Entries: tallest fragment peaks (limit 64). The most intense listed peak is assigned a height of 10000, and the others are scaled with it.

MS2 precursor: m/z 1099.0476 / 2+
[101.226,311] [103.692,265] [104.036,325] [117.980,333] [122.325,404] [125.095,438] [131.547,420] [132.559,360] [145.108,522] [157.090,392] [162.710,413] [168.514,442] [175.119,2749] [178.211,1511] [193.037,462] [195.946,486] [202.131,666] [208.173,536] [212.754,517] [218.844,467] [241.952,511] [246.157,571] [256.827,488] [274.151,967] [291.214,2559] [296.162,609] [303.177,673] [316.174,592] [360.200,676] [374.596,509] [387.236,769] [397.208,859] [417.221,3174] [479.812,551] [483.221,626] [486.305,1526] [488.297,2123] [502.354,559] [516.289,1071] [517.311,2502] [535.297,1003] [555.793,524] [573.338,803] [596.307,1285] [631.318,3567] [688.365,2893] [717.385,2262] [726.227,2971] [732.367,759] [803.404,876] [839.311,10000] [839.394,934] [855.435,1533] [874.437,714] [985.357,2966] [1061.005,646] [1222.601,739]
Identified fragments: 175.119 [y1 +R], 717.385 [y6], 1222.601 [y11], 202.131 [b1 +(+144.10)-G], 303.177 [b2 +T], 360.200 [b3 +G], 417.221 [b4 +G], 516.289 [b5 +V], 631.318 [b6 +D], 732.367 [b7 +T], 803.404 [b8 +A], 874.437 [b9 +A], 488.297 [a5], 145.108 [whole tag]
Interpretation: (+144.10)-GTGGVDTAATGSVFDISNLDR (prob. 99%)
Mods: an iTRAQ 4-plex tag on the N-terminus | Chemical formula: C89[13C]3H149N26[15N]O35 | Mass error: +1.2 ppm | Explained intensity: 30% | Bond coverage: 12 of 20 | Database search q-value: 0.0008 | Source protein: Creatine kinase U-type, mitochondrial (Ckmt1, P30275) | Position in protein: 355-375 | Protein's organism: Mus musculus | Order taken from the database: G11-D15, I16-D20

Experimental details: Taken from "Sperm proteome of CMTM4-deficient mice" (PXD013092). Source species: Mus musculus. The sample: material: sperm; itraq mix: Cmtm4 knockout and wild type. The enzyme used for digestion was trypsin. Instrument: Q Exactive.